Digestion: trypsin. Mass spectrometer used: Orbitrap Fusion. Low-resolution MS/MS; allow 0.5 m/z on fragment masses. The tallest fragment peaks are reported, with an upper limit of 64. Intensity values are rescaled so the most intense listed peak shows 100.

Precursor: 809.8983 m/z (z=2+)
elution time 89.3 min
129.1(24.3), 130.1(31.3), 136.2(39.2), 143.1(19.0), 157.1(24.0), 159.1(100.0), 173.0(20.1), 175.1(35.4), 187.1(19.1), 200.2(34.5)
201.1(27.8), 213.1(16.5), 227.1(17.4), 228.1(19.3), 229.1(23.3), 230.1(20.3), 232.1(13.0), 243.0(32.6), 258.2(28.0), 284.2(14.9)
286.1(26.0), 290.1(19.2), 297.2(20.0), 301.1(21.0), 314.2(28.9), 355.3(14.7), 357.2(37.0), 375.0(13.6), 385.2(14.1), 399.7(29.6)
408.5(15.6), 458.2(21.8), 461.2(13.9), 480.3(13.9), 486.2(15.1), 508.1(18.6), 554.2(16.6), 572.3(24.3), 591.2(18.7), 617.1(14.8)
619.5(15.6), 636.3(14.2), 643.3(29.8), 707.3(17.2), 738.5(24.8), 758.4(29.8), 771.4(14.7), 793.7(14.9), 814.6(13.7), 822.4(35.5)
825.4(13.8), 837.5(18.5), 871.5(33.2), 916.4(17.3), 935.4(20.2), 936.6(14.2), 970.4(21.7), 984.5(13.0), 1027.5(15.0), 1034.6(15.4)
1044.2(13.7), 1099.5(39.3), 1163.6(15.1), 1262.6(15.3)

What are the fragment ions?
143.1	a2
157.1	y1-18
159.1	imm(W)
175.1	y1
357.2	b3
508.1	y4
636.3	y6
707.3	y7
822.4	y8
935.4	y9
1034.6	y10
1163.6	y11
1262.6	y12

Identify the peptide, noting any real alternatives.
{"GIWVEVLDAGAGEM(ox)R": "99%"}

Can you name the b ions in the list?
b3.

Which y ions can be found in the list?
y1, y4, y6, y7, y8, y9, y10, y11 and y12.